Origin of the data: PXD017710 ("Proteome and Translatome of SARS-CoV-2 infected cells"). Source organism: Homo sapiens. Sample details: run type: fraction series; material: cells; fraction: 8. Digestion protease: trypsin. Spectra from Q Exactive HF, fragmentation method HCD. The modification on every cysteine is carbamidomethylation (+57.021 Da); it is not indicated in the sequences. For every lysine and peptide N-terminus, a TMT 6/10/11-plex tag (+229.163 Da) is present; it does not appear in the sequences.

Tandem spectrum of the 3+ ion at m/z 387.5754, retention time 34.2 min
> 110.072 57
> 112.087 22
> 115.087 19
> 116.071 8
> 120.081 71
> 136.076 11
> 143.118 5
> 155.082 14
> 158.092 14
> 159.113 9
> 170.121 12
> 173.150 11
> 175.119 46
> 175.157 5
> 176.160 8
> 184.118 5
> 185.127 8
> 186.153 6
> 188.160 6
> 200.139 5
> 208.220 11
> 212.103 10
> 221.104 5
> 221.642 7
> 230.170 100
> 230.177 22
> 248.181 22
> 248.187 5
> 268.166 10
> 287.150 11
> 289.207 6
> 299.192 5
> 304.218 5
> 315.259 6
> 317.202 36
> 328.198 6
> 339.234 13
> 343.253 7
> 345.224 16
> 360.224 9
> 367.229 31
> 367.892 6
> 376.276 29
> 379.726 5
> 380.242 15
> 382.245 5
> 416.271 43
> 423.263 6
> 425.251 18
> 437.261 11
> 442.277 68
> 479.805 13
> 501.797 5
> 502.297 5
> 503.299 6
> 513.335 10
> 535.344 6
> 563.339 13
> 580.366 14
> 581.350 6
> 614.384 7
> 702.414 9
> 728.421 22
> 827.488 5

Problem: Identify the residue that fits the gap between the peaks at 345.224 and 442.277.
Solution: The gap amounts to 97.053; the matching residue is proline (P) at residue mass 97.053.

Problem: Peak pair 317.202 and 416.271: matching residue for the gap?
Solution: Delta = 99.069; match: valine (V) (residue mass 99.068).

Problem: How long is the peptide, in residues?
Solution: Length: 8 residues.

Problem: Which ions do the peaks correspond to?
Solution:
175.119 y(1)+
345.224 y(3)+
442.277 y(4)+
221.642 y(4)++
317.202 b(1)+
416.271 b(2)+
563.339 b(3)+
360.224 b(4)++
437.261 b(6)++
158.092 y(1)-NH3+
328.198 y(3)-NH3+
425.251 y(4)-NH3+
581.350 y(5)-NH3+
728.421 y(6)-NH3+
827.488 y(7)-NH3+
702.414 b(4)-NH3+
289.207 a(1)+
535.344 a(3)+
155.082 internal PG
268.166 internal PGL
112.087 imm. R-NH3
120.081 imm. F
230.170 whole tag

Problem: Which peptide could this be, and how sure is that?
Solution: SVFRPGLR
Estimated confidence: 99%

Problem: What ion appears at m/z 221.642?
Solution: Ion: y(4)++. m/z: 221.642. Corresponds to the last 4 residues (PGLR), charge 2+.